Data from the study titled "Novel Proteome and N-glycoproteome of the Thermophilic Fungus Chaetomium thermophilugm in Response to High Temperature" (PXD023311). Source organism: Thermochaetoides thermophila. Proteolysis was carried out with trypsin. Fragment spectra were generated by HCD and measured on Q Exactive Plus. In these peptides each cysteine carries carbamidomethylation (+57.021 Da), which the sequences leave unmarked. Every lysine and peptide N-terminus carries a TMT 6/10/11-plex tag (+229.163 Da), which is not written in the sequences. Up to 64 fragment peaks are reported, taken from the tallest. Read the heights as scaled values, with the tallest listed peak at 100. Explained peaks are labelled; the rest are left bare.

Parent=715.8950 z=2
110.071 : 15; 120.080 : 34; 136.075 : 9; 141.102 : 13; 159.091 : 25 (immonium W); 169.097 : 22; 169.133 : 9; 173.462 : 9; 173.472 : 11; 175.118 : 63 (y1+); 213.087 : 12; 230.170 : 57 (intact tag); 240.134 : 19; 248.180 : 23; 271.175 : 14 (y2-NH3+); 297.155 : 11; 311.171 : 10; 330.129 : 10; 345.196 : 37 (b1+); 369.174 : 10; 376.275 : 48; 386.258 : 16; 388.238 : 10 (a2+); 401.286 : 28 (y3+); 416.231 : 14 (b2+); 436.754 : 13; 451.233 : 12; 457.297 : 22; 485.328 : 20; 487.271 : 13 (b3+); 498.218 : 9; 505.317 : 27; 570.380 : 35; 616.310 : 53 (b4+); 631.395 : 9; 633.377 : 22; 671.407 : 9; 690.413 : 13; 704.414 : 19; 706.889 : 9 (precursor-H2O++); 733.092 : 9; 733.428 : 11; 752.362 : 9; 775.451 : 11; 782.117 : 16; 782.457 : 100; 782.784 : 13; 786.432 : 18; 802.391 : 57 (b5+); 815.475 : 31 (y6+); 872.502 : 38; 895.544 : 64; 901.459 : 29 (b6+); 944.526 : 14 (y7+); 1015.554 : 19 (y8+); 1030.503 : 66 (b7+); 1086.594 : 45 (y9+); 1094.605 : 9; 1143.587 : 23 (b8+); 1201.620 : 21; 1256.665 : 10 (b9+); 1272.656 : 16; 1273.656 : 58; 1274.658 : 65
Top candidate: DAAEWVELIR
Estimated probability: 99%
Other candidates: none
PTMs: only the fixed ones; Calculated mass: 1429.7768 Da; Mass error: -1.0 ppm; Source protein: PH domain-containing protein (CTHT_0071110, G0SFK0); Organism: Chaetomium thermophilum; Neutral mass: 1429.775 Da